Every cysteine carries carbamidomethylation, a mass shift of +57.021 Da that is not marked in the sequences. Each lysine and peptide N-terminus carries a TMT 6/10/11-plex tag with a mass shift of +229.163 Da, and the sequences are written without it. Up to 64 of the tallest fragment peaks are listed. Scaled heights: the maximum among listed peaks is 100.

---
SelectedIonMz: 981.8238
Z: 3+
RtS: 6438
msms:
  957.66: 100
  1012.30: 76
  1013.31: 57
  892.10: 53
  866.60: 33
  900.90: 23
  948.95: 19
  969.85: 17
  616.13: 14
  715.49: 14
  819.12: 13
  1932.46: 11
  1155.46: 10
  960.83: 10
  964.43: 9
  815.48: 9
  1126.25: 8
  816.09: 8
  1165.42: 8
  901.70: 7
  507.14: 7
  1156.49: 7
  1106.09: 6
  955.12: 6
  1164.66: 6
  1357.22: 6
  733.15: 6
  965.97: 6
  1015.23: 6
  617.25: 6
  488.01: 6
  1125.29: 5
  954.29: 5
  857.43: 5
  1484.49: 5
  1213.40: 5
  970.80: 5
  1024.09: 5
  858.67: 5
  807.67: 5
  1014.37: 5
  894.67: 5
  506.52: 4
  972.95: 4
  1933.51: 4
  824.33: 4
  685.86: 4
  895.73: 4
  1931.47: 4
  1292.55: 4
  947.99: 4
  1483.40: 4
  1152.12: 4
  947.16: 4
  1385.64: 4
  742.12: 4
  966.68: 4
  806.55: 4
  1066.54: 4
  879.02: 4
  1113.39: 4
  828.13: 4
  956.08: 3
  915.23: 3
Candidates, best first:
1. DACFTSLMNTLM[Oxidation]TSLPSLVQQQGR (fairly confident, 90%)
Formula: C121[13C]4H208N33[15N]O41S3 | Theoretical neutral mass: 2942.4503 Da | Cleavages seen: 11 of 23 | Protein's organism: Mus musculus
Assignments:
488.01 y4
616.13 y5
617.25 y5 M+1
715.49 y6
815.48 b12++
824.33 b5
857.43 b13-H2O++
866.60 b13++
900.90 b14-H2O++
915.23 y8
957.66 b15-H2O++
960.83 y17++
1012.30 y9
1013.31 y9 M+1
1106.09 b18-H2O++
1155.46 b8
1156.49 b8 M+1
1164.66 b19++
1292.55 b21++

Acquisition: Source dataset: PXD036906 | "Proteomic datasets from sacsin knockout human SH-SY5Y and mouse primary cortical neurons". The sample was prepared from Mus musculus. enzyme=trypsin. The spectra were recorded with CID fragmentation. Fragments were measured at unit resolution, so match them within 0.5 m/z.